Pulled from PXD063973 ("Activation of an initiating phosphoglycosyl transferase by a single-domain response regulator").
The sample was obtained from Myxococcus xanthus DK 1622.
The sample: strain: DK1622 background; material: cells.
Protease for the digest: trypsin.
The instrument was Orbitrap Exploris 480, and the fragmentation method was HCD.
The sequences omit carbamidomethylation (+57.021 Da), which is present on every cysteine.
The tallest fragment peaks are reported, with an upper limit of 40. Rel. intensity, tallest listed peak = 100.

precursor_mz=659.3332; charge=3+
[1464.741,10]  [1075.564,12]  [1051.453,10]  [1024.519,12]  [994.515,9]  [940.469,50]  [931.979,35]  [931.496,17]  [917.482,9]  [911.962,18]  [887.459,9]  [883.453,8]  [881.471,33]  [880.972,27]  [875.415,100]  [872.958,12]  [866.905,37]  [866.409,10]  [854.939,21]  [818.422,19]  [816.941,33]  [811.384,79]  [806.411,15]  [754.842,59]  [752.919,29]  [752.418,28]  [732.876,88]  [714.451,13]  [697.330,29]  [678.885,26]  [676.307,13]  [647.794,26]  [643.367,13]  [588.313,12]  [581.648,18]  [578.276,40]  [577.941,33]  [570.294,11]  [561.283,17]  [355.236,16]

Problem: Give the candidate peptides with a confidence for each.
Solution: LLQLDVSRPYDDEWAR - confident, 99%

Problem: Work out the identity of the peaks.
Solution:
- b3, 355.236
- y4, 561.283
- y10++, 647.794
- y5, 676.307
- y11++, 697.330
- b7-NH3, 752.418
- y12++, 754.842
- y13++, 811.384
- y14-H2O++, 866.409
- y14-NH3++, 866.905
- y14++, 875.415
- y8, 1051.453